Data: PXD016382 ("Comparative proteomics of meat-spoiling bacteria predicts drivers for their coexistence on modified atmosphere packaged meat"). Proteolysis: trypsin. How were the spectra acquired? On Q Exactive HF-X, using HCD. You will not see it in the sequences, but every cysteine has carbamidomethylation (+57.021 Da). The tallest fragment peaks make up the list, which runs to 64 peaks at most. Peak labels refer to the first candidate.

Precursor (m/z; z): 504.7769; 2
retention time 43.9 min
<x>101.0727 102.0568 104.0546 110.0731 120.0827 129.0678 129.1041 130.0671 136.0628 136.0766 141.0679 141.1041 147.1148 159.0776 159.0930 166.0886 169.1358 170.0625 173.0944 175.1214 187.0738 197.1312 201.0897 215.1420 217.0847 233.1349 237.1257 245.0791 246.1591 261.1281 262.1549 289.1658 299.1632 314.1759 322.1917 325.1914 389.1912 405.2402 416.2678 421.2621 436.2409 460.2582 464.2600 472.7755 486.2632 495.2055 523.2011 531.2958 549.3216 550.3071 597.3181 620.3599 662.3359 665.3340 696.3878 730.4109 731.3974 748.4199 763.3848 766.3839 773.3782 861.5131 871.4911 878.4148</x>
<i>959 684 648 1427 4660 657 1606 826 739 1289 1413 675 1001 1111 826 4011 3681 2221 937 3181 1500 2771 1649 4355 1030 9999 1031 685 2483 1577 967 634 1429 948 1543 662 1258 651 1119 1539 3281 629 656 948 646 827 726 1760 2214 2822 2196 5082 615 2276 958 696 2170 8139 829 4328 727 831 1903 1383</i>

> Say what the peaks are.
175.12 is y1+ +R, 289.17 is y2+ +N, 436.24 is y3+ +F, 549.32 is y4+ +L, 620.36 is y5+ +A, 748.42 is y6+ +Q, 861.51 is y7+ +I, 261.13 is b2+ +M(ox)I, 389.19 is b3+ +Q, 731.40 is y6-NH3+, 197.13 is b2-CH4SO+, 325.19 is b3-CH4SO+, 233.13 is a2+, 472.78 is p-CH4SO++, 460.26 is internal-QALF, 101.07 is imm(Q), 104.05 is imm(M), 120.08 is imm(F)

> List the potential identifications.
M(ox)IQALFNR 0.99